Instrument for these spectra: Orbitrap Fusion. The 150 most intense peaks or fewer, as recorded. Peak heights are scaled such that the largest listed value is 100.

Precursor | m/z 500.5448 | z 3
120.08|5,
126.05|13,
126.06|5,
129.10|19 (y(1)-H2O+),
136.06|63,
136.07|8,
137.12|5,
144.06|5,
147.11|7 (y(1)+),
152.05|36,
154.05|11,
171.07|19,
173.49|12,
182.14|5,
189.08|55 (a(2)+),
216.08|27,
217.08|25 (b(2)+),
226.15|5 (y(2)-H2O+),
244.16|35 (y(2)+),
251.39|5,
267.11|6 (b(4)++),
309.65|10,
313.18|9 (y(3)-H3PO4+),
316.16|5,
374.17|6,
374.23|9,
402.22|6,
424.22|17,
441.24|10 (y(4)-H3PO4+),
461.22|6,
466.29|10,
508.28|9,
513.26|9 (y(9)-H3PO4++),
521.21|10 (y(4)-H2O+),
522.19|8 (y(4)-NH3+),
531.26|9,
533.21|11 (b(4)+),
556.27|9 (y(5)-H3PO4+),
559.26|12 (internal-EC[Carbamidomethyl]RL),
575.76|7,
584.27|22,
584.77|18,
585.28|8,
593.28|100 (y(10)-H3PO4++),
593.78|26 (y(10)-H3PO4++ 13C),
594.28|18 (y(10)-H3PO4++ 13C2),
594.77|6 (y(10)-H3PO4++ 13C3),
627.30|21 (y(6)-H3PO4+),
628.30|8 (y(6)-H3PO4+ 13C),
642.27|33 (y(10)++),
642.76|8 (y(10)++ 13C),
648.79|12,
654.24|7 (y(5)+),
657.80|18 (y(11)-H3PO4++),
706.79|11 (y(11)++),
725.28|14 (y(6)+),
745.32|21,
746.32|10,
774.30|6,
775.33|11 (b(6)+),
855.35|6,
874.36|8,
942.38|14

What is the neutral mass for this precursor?
The calculation (m/z − 1.00728) × 3 returns 1498.613 Da.

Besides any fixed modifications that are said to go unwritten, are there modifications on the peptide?
Yes. Modification(s): carbamidomethylation on C3 and phosphorylation on S10.

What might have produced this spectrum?
SEC[Carbamidomethyl]RLEADQS[Phospho]PK
P(correct): 99%

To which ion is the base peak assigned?
The peak at m/z 593.28 is y(10)-H3PO4++: the last 10 residues (CRLEADQSPK), charge 2+ after loss of phosphoric acid.

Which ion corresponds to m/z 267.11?
The ion b(4)++ accounts for m/z 267.11: the first 4 residues (SECR), charge 2+.